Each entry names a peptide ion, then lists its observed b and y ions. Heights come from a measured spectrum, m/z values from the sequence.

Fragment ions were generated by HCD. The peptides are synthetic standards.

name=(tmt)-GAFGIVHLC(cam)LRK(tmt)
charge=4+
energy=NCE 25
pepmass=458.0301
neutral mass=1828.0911
[120.081, 4] "imm(F)",
[352.550, 36] "y_6^3+",
[358.229, 6] "b_2",
[376.276, 2] "y_1",
[385.573, 27] "y_7^3+",
[403.249, 7] "y_4^2+",
[423.267, 3] "y_8^3+",
[442.274, 5] "y_9^3+",
[456.269, 8] "b_7^2+",
[459.791, 37] "y_5^2+",
[491.297, 16] "y_10^3+",
[505.297, 5] "b_3",
[512.811, 1] "b_8^2+",
[528.321, 100] "y_6^2+",
[562.319, 47] "b_4",
[577.855, 52] "y_7^2+",
[592.826, 1] "b_9^2+",
[634.397, 3] "y_8^2+",
[662.908, 5] "y_9^2+",
[675.403, 42] "b_5",
[774.471, 14] "b_6"

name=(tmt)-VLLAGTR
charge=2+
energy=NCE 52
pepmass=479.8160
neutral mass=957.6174
[175.119, 92] "y_1",
[276.167, 4] "y_2",
[329.239, 100] "b_1",
[333.188, 7] "y_3",
[404.225, 9] "y_4",
[442.323, 88] "b_2",
[517.309, 6] "y_5",
[555.407, 33] "b_3",
[626.444, 7] "b_4",
[630.393, 7] "y_6",
[683.465, 3] "b_5"

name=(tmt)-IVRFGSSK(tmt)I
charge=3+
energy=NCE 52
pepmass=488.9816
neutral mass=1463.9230
[132.102, 3] "y_1",
[299.716, 8] "b_3^2+",
[343.254, 100] "b_1",
[442.323, 32] "b_2",
[489.360, 11] "y_2",
[561.845, 1] "y_8^2+",
[576.392, 7] "y_3",
[663.424, 3] "y_4",
[720.445, 6] "y_5",
[867.514, 2] "y_6",
[976.578, 3] "b_7"

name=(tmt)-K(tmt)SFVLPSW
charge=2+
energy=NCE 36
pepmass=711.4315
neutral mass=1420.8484
[205.097, 8] "y_1",
[292.129, 26] "y_2",
[389.182, 32] "y_3",
[460.802, 100] "b_4^2+",
[502.266, 4] "y_4",
[517.344, 78] "b_5^2+",
[565.871, 5] "b_6^2+",
[587.428, 9] "b_1",
[609.387, 9] "b_7^2+",
[674.460, 7] "b_2",
[821.529, 24] "b_3",
[920.597, 39] "b_4",
[1033.681, 26] "b_5",
[1217.766, 1] "b_7"